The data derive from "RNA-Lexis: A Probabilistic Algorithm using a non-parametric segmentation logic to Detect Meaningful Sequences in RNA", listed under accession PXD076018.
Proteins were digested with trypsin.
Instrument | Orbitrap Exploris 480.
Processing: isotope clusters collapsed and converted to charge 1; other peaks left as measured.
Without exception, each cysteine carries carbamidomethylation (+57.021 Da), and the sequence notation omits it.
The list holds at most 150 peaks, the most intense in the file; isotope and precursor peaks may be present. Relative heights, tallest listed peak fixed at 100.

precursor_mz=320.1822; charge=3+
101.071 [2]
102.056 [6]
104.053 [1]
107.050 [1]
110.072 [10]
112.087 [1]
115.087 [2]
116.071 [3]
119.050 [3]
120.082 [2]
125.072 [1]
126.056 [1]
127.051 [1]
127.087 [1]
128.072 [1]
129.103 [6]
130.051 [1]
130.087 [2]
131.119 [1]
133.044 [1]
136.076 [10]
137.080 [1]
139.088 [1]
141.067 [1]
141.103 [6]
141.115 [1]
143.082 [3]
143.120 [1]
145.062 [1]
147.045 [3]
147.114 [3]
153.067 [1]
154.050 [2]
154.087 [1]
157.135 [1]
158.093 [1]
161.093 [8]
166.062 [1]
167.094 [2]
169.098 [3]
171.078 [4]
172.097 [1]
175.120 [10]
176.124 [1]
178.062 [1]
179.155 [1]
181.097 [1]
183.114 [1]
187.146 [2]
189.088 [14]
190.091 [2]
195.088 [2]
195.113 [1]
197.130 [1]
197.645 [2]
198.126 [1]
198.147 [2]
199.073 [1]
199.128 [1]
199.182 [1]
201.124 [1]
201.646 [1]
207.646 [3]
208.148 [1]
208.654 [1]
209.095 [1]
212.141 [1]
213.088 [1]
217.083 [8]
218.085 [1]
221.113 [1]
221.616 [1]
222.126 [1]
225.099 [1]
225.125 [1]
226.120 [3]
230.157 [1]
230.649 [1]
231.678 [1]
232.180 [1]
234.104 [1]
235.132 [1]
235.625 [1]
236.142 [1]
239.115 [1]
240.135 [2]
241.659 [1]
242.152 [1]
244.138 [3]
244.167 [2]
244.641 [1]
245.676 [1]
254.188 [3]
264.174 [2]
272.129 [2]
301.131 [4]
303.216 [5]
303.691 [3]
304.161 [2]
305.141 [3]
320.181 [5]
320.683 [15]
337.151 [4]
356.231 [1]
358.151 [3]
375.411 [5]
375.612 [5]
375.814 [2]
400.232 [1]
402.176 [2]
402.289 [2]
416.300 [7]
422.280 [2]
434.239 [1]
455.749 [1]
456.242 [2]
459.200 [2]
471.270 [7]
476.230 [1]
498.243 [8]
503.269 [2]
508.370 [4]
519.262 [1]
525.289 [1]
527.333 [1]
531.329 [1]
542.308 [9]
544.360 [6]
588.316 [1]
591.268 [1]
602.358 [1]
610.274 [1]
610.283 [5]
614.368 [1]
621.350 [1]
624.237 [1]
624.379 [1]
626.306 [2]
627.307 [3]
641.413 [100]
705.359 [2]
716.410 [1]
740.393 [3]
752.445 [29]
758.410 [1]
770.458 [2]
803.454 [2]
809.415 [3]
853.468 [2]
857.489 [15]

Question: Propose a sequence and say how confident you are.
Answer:
#1 TSEPQLKR, probability 0.99

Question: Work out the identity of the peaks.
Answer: y1 (175.120) | y2 (303.216) | y3 (416.300) | y3++ (208.654) | y4 (544.360) | y5 (641.413) | y6 (770.458) | y7 (857.489) | b2 (189.088) | y1-NH3 (158.093) | y4-NH3 (527.333) | y6-H2O (752.445) | b2-H2O (171.078) | a2 (161.093) | precursor+++ (320.181) | PQ-CO internal (198.126) | SE-H2O internal (199.073) | SE internal (217.083) | PQ internal (226.120) | QL internal (242.152) | imm. Q (101.071) | imm. E (102.056) | imm. R-NH3 (112.087) | y1 M+1 (176.124) | b2 M+1 (190.091) | SE internal M+1 (218.085)

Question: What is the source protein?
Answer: Uncharacterized protein C11orf98 (C11orf98, E9PRG8), residues 97 to 104.